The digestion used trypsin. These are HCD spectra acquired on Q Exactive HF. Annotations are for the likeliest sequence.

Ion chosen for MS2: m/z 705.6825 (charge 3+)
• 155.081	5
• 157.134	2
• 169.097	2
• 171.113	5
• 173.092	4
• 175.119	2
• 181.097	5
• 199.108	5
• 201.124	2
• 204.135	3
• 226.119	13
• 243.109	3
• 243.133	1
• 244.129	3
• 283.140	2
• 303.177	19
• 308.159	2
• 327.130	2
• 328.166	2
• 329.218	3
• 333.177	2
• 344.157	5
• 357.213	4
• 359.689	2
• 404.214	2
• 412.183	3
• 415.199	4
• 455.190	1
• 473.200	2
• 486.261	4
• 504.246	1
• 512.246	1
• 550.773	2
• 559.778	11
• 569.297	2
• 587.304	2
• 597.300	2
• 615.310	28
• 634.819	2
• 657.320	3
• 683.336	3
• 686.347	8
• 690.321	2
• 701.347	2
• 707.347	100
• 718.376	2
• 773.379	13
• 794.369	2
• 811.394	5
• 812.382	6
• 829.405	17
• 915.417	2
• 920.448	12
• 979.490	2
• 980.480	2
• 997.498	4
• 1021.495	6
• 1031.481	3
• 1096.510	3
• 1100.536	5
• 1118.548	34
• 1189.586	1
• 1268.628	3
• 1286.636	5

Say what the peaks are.
204.135: y2 +GK; 333.177: y3 +E; 404.214: y4 +A; 615.310: y6 +PN; 308.159: y6++; 686.347: y7 +A; 773.379: y8 +S; 920.448: y9 +F; 1021.495: y10 +T; 1118.548: y11 +P; 559.778: y11++; 1189.586: y12 +A; 1286.636: y13 +P; 173.092: b2 +AT; 244.129: b3 +A; 357.213: b4 +L; 587.304: b6 +ET; 701.347: b7 +N; 829.405: b8 +Q; 997.498: b10 +PA; 597.300: y6-H2O; 1100.536: y11-H2O; 550.773: y11-H2O++; 1268.628: y13-H2O; 634.819: y13-H2O++; 155.081: b2-H2O; 226.119: b3-H2O; 569.297: b6-H2O; 683.336: b7-H2O; 811.394: b8-H2O; 812.382: b8-NH3; 979.490: b10-H2O; 329.218: a4; 169.097: PA internal; 171.113: PT-CO internal; 181.097: PT-H2O internal; 199.108: PT internal; 243.109: NQ internal; 243.133: LE internal; 283.140: APN internal; 344.157: TNQ internal; 412.183: PNAE internal; 473.200: ETNQ internal; 504.246: PTFSA internal

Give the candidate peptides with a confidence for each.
{"ATALETNQPAPTFSAPNAEGK": "confident, 99%"}

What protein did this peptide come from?
thioredoxin-dependent peroxiredoxin (bcp, P72697), residues 2 to 22.

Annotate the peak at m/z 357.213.
That peak, m/z 357.213, is b4: the first 4 residues (ATAL), charge 1+.

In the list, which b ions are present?
b2, b3, b4, b6, b7, b8 and b10.

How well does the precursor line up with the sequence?
Calc. m/z 705.6833, error -1.1 ppm.